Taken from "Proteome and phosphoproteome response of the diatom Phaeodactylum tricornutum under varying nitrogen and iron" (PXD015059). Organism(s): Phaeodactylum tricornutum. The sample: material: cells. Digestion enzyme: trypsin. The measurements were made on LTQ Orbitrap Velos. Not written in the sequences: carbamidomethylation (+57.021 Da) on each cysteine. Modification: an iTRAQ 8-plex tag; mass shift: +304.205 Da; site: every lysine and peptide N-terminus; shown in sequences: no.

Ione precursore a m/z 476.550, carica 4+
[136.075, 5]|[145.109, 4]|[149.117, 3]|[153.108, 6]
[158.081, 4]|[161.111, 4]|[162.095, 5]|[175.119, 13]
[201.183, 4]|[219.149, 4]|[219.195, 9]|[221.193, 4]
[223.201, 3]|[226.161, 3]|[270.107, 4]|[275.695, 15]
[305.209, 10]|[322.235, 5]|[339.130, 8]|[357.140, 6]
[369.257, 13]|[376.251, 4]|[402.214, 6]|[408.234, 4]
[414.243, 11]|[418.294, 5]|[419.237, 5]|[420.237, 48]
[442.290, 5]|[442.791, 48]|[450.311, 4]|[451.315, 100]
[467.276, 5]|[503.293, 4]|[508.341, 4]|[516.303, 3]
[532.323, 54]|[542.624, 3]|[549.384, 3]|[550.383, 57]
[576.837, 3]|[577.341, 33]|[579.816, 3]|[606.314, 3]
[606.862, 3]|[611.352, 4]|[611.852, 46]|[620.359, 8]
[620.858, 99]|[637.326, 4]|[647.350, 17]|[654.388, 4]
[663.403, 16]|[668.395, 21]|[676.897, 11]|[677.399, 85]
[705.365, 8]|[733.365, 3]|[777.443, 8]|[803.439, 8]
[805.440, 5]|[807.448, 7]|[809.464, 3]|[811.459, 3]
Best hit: KFPGDSLVK
Estimated probability: 0.98
Close rivals: none in contention
PTMs: only the fixed ones; Calculated monoisotopic mass: 1902.1707 Da; Bonds covered: 6 of 8; Protein: UBX domain-containing protein (PTTT1_LOCUS4235, A0A8J9T5E2); Precursor neutral mass: 1902.171 Da
Assigned peaks:
y1 +K: 451.32
y1²⁺: 226.16
y2 +V: 550.38
y2²⁺: 275.70
b1²⁺ +K: 369.26
b2²⁺ +F: 442.79
b5²⁺ +PGD: 577.34
b6²⁺ +S: 620.86
b7²⁺ +L: 677.40
b6-H2O²⁺: 611.85
b7-H2O²⁺: 668.40
int(PGD): 270.11
int(PGDS): 357.14
whole tag: 305.21